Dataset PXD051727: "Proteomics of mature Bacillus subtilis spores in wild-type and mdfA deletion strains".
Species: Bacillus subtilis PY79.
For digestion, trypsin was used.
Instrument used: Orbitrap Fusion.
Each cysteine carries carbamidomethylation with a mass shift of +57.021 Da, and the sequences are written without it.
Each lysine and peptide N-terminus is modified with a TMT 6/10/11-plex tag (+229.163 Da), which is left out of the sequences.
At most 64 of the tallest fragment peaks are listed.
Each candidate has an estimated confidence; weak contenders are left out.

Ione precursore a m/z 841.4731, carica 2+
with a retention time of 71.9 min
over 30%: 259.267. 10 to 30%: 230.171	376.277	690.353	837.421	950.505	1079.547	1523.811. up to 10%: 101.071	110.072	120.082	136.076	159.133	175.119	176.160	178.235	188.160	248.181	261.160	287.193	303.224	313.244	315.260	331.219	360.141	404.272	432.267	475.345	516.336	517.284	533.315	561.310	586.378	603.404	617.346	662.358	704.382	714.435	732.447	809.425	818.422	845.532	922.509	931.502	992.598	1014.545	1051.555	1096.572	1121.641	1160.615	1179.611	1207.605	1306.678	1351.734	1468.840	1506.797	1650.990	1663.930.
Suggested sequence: TTEEFLEQVK
Confidence: almost certain, 99%
Molecular formula: C70[13C]8H126N14[15N]2O24
Precursor mass error: -1.4 ppm
Intensity explained: 54%
Cleavages seen: 9 of 9
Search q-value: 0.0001
Protein match: Uncharacterized isochorismatase family protein YwoC (ywoC, P94573)
Protein's organism: Bacillus subtilis
Precursor neutral mass: 1680.932 Da
Assigned peaks: 101.071 -> immonium Q, 120.082 -> immonium F, 230.171 -> tag ion, 303.224 -> a1+, 331.219 -> b1+, 360.141 -> int. TEE, 376.277 -> y1+, 404.272 -> a2+, 432.267 -> b2+, 475.345 -> y2+, 533.315 -> a3+, 561.310 -> b3+, 586.378 -> y3-NH3+, 603.404 -> y3+, 662.358 -> a4+, 690.353 -> b4+, 714.435 -> y4-H2O+, 732.447 -> y4+, 809.425 -> a5+, 837.421 -> b5+, 845.532 -> y5+, 922.509 -> a6+, 950.505 -> b6+, 992.598 -> y6+, 1051.555 -> a7+, 1079.547 -> b7+, 1121.641 -> y7+, 1179.611 -> a8+, 1207.605 -> b8+, 1306.678 -> b9+, 1351.734 -> y9+